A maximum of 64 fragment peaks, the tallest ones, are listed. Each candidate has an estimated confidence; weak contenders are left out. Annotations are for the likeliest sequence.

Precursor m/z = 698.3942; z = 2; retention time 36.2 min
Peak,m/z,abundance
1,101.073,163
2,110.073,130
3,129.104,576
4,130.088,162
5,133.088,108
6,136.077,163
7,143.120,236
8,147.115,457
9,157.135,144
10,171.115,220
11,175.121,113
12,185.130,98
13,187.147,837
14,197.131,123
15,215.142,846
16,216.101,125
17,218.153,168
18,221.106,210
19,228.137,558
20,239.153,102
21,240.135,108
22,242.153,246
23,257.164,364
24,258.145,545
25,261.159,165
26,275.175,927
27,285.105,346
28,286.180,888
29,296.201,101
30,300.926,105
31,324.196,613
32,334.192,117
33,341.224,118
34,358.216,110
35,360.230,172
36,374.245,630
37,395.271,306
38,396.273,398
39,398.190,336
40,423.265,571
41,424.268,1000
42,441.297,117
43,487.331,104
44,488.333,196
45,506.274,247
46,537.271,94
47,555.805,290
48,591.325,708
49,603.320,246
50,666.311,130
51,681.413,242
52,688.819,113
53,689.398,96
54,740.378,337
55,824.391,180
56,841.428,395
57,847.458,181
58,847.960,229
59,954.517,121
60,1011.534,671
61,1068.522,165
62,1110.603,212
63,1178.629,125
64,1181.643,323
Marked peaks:
m/z 147.12: y1 +K
m/z 218.15: y2 +A
m/z 360.23: y4 +AA
m/z 603.32: y7 +GAD
m/z 740.38: y8 +H
m/z 841.43: y9 +T
m/z 954.52: y10 +L
m/z 1011.53: y11 +G
m/z 506.27: y11++
m/z 1110.60: y12 +V
m/z 555.81: y12++
m/z 1181.64: y13 +A
m/z 591.33: y13++
m/z 215.14: b2 +TI
m/z 286.18: b3 +A
m/z 1178.63: b13
m/z 129.10: y1-H2O
m/z 130.09: y1-NH3
m/z 197.13: b2-H2O
m/z 187.15: a2
m/z 228.14: internal AVG
m/z 341.22: internal IAVG
m/z 110.07: H immonium
Putative peptide: TIAVGLTHGADAAAK (99%)
Modifications: none
Elemental formula: C60H102N18O20
Precursor mass error: +15.8 ppm
Order not fixed by the main ion series: T1-I2, G9-D11

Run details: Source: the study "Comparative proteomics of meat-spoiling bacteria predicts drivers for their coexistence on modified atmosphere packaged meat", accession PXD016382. Recorded for this sample: material: bacterial cells; medium: meat simulation medium; time: exponential growth phase. Enzymatic digestion was performed using trypsin. The peptide ions were fragmented by HCD; the mass spectrometer was Q Exactive HF-X.